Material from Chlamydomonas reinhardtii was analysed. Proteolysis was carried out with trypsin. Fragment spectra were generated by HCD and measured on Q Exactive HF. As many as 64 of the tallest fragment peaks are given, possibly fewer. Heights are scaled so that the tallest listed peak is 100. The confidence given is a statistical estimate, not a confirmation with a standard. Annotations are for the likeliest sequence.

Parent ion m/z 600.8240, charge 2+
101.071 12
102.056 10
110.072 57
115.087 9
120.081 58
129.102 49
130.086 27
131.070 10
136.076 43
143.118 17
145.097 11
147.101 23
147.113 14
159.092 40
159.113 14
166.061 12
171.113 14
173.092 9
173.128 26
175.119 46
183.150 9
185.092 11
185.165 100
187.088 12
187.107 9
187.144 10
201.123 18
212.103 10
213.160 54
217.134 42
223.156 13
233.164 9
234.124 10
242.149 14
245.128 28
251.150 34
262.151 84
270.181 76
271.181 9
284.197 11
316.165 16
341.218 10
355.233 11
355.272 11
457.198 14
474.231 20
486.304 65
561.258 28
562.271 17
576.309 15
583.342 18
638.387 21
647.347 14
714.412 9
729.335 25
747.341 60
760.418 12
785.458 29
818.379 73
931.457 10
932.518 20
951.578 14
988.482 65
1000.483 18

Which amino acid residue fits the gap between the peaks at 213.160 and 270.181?
That is a gap of 57.021, so it matches glycine (G) (residue mass 57.021).

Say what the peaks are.
- 175.119: y1 +R
- 262.151: y2 +S
- 474.231: y4 +PD
- 561.258: y5 +S
- 747.341: y6 +W
- 818.379: y7 +A
- 931.457: y8 +L
- 988.482: y9 +G
- 213.160: b2 +VL
- 270.181: b3 +G
- 245.128: y2-NH3
- 729.335: y6-H2O
- 185.165: a2
- 143.118: internal LG-CO
- 171.113: internal LG
- 185.092: internal SP
- 242.149: internal GLA
- 284.197: internal LGL
- 355.233: internal LGLA
- 159.092: immonium W

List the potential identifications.
VLGLAWSPDSR
Match probability: 99%
Other possibilities: nothing close

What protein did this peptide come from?
Nephrocystin 3-like N-terminal domain-containing protein (CHLRE_01g039500v5, A0A2K3E799), residues 1324 to 1334.

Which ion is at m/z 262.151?
The signal at m/z 262.151 corresponds to y2, namely the last 2 residues (SR), charge 1+.